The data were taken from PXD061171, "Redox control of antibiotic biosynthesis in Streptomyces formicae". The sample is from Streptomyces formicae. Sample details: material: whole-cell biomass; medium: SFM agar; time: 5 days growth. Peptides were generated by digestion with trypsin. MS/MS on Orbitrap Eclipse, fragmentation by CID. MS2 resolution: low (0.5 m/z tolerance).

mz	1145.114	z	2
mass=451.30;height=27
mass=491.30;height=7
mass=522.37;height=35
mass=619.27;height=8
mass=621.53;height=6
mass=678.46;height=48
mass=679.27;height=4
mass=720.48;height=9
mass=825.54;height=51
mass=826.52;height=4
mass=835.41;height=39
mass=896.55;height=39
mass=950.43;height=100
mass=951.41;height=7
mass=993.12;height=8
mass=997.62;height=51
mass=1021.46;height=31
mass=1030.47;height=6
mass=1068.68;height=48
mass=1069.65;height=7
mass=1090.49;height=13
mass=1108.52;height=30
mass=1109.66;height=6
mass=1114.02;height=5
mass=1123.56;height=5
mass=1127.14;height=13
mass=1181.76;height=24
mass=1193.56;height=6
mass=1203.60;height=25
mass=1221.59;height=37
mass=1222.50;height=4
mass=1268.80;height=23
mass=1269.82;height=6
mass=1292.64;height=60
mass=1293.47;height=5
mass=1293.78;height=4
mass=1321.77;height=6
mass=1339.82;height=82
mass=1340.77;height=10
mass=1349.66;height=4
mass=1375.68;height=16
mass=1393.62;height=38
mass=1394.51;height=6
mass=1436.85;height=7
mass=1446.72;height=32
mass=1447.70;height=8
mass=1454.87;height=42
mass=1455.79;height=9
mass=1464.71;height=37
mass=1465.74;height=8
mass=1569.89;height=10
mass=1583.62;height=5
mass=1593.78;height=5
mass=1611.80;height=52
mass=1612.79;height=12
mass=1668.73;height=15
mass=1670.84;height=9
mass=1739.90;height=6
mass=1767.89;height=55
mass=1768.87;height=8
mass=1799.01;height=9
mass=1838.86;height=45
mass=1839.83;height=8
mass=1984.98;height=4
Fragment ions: 451.30 y1, 491.30 b2, 522.37 y2, 619.27 b3, 621.53 y3, 678.46 y4, 679.27 y4 13C, 720.48 b4, 825.54 y5, 826.52 y5 13C, 835.41 b5, 896.55 y6, 950.43 b6, 951.41 b6 13C, 997.62 y7, 1021.46 b7, 1068.68 y8, 1069.65 y8 13C, 1090.49 b8-H2O, 1108.52 b8, 1109.66 b8 13C, 1181.76 y9, 1193.56 a9, 1203.60 b9-H2O, 1221.59 b9, 1222.50 b9 13C, 1268.80 y10, 1269.82 y10 13C, 1292.64 b10, 1293.47 b10 13C, 1321.77 y11-H2O, 1339.82 y11, 1340.77 y11 13C, 1375.68 b11-H2O, 1393.62 b11, 1394.51 b11 13C, 1436.85 y12-H2O, 1446.72 b12-H2O, 1454.87 y12, 1455.79 y12 13C, 1464.71 b12, 1465.74 b12 13C, 1569.89 y13, 1593.78 b13-H2O, 1611.80 b13, 1612.79 b13 13C, 1668.73 b14, 1670.84 y14, 1739.90 a15, 1767.89 b15, 1768.87 b15 13C, 1799.01 y15, 1838.86 b16, 1839.83 b16 13C
Call: (+304.21)-GEQTDDASLATAFGVAK(+304.21)
Assignment confidence: firm, 99%
Chemical formula: C87[13C]14H163N21[15N]4O34
Cleavages seen: 15 of 16
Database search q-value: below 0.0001
Protein match: Enoyl-CoA hydratase / 3-hydroxyacyl-CoA dehydrogenase / 3-hydroxybutyryl-CoA epimerase (KY5_6197c, A0A291QIE8)
Residues: 494-510
Protein's organism: Streptomyces formicae
Observed mass: 2288.213 Da